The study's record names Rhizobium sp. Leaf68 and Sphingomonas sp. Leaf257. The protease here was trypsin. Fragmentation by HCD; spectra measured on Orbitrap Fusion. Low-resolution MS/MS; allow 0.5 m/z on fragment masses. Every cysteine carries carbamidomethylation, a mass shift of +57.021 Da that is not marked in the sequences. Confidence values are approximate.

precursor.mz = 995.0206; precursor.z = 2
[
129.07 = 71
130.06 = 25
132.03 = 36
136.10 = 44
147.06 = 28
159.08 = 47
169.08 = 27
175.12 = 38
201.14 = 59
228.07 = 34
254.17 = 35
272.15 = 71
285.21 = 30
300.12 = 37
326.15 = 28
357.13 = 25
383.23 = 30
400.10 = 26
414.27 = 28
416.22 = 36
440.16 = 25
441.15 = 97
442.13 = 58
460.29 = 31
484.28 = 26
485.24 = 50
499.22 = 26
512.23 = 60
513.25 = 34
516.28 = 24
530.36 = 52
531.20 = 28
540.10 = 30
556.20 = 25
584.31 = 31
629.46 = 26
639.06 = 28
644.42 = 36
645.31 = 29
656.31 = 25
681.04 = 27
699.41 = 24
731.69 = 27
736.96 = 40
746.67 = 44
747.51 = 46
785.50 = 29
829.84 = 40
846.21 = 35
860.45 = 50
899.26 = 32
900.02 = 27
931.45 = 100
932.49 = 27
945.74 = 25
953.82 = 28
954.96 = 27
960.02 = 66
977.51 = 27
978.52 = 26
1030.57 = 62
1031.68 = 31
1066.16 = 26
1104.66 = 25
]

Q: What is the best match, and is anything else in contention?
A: AEVQGVDFLVANTDAQALK
ID confidence: 99%

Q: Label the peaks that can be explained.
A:
931.45	y(9)
129.07	y(1)-H2O
272.15	a(3)
1030.57	y(10)
512.23	y(5)-H2O
201.14	b(2)
530.36	y(5)
485.24	b(5)
860.45	y(8)
300.12	b(3)
584.31	b(6)
1031.68	y(10) iso1
147.06	y(1)
932.49	y(9) iso1
699.41	b(7)

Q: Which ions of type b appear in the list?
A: b2, b3, b5, b6 and b7.

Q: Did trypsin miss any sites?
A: Missed sites: 0.